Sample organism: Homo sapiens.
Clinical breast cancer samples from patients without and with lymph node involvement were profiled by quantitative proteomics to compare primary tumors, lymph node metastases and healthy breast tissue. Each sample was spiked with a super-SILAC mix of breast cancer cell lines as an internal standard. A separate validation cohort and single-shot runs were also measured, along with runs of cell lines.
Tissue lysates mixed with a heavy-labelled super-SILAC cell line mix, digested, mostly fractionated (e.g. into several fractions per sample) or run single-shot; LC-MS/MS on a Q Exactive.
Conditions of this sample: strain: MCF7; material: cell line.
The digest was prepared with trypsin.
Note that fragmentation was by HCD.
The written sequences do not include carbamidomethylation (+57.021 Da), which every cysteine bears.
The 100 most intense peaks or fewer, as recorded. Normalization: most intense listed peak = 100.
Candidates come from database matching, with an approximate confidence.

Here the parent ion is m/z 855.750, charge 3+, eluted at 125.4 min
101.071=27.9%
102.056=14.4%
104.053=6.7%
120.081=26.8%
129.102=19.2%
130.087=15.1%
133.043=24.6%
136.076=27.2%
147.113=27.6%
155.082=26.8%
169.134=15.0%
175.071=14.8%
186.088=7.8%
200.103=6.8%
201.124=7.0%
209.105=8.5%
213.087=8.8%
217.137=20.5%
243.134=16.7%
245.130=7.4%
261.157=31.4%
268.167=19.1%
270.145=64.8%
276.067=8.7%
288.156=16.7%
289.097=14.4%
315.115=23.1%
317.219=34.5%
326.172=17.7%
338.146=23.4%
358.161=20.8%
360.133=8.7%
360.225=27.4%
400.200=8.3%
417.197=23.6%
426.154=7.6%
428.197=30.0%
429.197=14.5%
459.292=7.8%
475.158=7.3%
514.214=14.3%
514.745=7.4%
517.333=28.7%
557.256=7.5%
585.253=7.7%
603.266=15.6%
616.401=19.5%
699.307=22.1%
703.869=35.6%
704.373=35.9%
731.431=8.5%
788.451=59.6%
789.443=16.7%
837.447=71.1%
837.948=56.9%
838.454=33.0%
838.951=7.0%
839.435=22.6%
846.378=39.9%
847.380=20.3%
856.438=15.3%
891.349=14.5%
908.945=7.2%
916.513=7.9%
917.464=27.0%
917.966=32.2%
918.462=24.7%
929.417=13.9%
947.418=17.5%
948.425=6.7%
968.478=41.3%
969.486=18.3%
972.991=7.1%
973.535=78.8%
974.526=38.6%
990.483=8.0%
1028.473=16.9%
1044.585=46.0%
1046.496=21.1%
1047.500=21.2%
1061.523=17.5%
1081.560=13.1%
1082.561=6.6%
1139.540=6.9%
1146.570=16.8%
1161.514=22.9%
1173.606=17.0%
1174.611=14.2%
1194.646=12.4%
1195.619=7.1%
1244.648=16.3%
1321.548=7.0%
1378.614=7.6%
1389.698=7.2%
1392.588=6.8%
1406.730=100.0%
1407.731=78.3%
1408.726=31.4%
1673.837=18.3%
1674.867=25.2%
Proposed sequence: SSIEDAQCPGLPDLIEENHVVNK isolated at M+1
Probability: 0.90
PTMs: only the fixed ones; Molecular formula: C108H174N30O40S; Monoisotopic mass: 2563.2224 Da; Explained intensity: 54%; Backbone bonds with an ion: 15 of 22; From protein: Disks large-associated protein 5 (DLGAP5, Q15398); Stretches of unproven order: D5-A6, P9-L11, P12-D13, E17-H19
Fragment matches: 101.071 = immonium Q; 102.056 = immonium E; 129.102 = y1-H2O; 130.087 = y1-NH3; 133.043 = immonium C(cam); 147.113 = y1; 175.071 = b2; 261.157 = y2; 268.167 = int(PGL); 270.145 = b3-H2O; 288.156 = b3; 315.115 = int(CPG); 326.172 = int(LPD); 358.161 = int(IED); 360.133 = int(AQC); 360.225 = y3; 417.197 = b4; 428.197 = int(CPGL); 429.197 = int(IEDA); 459.292 = y4; 475.158 = int(DAQC); 514.214 = b5-H2O; 585.253 = b6-H2O; 603.266 = b6; 703.869 = y12^2+; 704.373 = y12^2+ 13C; 837.447 = y15^2+; 837.948 = y15^2+ 13C; 838.454 = y15^2+ 13C2; 838.951 = y15^2+ 13C3; 839.435 = y7; 891.349 = b8; 908.945 = y16-NH3^2+; 917.464 = y16^2+; 917.966 = y16^2+ 13C; 918.462 = y16^2+ 13C2; 968.478 = y8; 969.486 = y8 13C; 972.991 = y17-NH3^2+; 1081.560 = y9; 1082.561 = y9 13C; 1194.646 = y10; 1389.698 = y12-NH3; 1406.730 = y12; 1407.731 = y12 13C; 1408.726 = y12 13C2